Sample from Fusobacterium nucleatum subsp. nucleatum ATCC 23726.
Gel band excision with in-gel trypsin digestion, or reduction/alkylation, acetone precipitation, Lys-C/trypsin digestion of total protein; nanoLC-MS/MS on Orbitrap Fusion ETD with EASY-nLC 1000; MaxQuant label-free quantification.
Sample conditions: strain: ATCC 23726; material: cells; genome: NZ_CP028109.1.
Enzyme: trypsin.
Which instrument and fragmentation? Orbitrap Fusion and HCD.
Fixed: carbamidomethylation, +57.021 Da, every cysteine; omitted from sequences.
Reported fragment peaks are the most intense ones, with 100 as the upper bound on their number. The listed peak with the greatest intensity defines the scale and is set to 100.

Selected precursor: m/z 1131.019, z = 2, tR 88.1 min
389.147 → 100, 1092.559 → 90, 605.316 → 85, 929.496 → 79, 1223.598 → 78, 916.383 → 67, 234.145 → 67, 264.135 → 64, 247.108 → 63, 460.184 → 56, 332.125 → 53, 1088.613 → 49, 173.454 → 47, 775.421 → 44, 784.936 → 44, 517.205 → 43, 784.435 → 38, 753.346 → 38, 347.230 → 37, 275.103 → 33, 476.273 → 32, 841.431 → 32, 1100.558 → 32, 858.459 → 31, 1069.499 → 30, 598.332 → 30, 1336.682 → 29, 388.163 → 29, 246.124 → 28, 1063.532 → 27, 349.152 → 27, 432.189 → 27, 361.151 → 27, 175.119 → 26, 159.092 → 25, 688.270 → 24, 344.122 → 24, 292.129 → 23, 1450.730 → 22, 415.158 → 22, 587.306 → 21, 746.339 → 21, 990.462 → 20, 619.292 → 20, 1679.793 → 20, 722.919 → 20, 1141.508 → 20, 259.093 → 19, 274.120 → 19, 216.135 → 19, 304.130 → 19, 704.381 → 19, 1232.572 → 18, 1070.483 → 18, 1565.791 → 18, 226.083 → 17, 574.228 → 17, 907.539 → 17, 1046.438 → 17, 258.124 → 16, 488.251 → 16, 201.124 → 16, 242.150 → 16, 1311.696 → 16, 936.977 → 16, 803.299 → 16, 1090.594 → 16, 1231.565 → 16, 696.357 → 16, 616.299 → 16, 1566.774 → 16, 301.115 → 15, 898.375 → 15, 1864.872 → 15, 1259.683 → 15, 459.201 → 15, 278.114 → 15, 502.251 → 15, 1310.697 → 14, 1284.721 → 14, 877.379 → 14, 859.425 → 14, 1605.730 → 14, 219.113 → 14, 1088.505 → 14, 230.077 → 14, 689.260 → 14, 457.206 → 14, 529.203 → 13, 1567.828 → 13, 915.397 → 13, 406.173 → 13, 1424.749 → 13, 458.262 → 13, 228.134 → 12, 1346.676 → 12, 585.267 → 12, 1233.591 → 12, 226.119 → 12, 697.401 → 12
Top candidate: unknown